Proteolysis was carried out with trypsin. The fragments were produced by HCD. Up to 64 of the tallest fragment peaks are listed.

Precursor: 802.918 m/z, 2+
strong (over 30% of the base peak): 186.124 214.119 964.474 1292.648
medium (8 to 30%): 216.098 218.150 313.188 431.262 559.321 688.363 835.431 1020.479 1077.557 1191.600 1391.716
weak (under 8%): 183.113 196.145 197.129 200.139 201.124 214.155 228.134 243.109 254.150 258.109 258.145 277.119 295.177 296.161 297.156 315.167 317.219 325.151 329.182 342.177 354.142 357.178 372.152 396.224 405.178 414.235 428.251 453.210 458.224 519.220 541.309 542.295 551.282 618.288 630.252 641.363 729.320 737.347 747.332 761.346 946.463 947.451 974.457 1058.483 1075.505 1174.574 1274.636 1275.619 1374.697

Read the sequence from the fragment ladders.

The precursor's neutral mass is 1603.821 Da, given m/z 802.918 and charge 2+.

The y series goes from the C-terminus, and its starting value is water plus a proton (19.018):
y2 218.150: +199.132 = a gap that fits A + K (order open)
y3 317.219: +99.069 = V
y4 431.262: +114.043 = N
y5 559.321: +128.059 = Q
y6 688.363: +129.042 = E
y7 835.431: +147.068 = F
y8 964.474: +129.043 = E
y9 1077.557: +113.083 = L/I
y10 1191.600: +114.043 = N
y11 1292.648: +101.048 = T
y12 1391.716: +99.068 = V
Gap between the last y ion and the whole peptide (MH+): 213.11 = a gap that fits G + R, or N + V (order open)

b ions read from the N-terminal end; the starting point is a proton (1.007):
b2 214.119: +213.112 = a gap that fits G + R, or N + V (order open)
b3 313.188: +99.069 = V
b4 414.235: +101.047 = T
b6 641.363: +227.128 = a gap that fits A + R, or L/I + N, or Q + V (order open)
b(n) 1174.574: +533.211 = a gap, not read here

These singly charged ions give only part of the sequence: <gap 213.112>VTNLEFEQNV<gap 199.132>. I and L are not distinguished.

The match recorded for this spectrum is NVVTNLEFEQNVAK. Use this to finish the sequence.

The gap of 213.112 is NV, calculated 213.111.
The gap of 199.132 is AK, calculated 199.132.
Whole peptide: calculated 1603.821 Da, measured 1603.821.

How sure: 99%
Ions assigned: 186.124 = a2, 200.139 = y2-H2O, 201.124 = y2-NH3, 214.119 = b2, 216.098 = int TN, 218.150 = y2, 228.134 = int NL, 243.109 = int QN, 258.109 = int EQ, 277.119 = int EF, 295.177 = b3-H2O, 296.161 = b3-NH3, 297.156 = int VTN-H2O, 313.188 = b3, 315.167 = int VTN, 317.219 = y3, 329.182 = int TNL, 342.177 = int QNV, 354.142 = int EQN-H2O, 357.178 = int NLE, 372.152 = int EQN, 396.224 = b4-H2O, 405.178 = int FEQ, 414.235 = b4, 428.251 = int VTNL, 431.262 = y4, 458.224 = int TNLE, 519.220 = int FEQN, 542.295 = y5-NH3, 559.321 = y5, 641.363 = b6, 688.363 = y6, 835.431 = y7, 946.463 = y8-H2O, 947.451 = y8-NH3, 964.474 = y8, 1077.557 = y9, 1174.574 = b10, 1191.600 = y10, 1274.636 = y11-H2O, 1275.619 = y11-NH3, 1292.648 = y11, 1374.697 = y12-NH3, 1391.716 = y12